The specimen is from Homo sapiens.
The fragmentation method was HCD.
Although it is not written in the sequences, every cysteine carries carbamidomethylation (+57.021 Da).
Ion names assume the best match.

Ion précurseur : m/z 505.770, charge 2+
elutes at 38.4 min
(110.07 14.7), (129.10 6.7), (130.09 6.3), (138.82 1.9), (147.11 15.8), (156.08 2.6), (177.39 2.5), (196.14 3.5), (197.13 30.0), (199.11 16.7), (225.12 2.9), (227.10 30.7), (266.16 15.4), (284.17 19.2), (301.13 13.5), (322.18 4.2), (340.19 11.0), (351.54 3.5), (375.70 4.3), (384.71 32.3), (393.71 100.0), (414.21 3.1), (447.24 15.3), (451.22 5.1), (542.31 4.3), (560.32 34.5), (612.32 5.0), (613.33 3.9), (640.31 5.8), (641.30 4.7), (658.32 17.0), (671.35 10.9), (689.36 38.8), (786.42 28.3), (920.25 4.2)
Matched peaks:
147.11	y1 +K
284.17	y2 +H
447.24	y3 +Y
560.32	y4 +L
689.36	y5 +E
786.42	y6 +P
393.71	y6 2+
225.12	b2 +(-17.03)-QL
322.18	b3 +P
451.22	b4 +E
129.10	y1-H2O
130.09	y1-NH3
266.16	y2-H2O
671.35	y5-H2O
384.71	y6-H2O 2+
197.13	a2
199.11	int PE-CO
227.10	int PE
301.13	int YH
340.19	int LPE
414.21	int LYH
640.31	int PELYH
110.07	immonium H
Candidate peptides:
1. (-17.03)-QLPELYHK (99%)
Modifications: cyclisation to pyroglutamate on the N-terminus
Formula: C48H71N11O13
Theoretical neutral mass: 1009.5233 Da
Backbone bonds with an ion: 6 of 7
Neutral mass: 1009.525 Da